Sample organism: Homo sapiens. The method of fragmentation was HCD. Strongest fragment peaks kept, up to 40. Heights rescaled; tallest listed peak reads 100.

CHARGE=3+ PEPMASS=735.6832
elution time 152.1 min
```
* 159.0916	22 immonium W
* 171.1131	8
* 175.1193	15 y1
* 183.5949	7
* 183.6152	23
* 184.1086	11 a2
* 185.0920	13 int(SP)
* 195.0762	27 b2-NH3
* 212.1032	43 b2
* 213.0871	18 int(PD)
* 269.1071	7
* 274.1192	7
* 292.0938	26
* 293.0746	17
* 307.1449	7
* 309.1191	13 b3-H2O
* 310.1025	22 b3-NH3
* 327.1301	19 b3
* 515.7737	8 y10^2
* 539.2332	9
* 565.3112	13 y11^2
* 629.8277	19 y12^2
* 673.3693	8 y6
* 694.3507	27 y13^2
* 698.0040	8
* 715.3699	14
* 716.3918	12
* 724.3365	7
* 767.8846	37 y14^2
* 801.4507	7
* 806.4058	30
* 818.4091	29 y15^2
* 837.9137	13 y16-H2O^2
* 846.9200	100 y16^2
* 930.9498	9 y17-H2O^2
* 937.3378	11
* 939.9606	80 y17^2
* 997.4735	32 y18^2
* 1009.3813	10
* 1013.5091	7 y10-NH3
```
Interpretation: NPDWGTFEEVSGNVSPGTRR
Conf.: secure
Other possibilities: none in contention
Mods: none
Chemical formula: C94H141N29O33
Monoisotopic mass: 2204.0247 Da
Intensity explained: 73%
Species: Homo sapiens
Order not shown by the fragments: N1-P2, S11-V14, S15-R19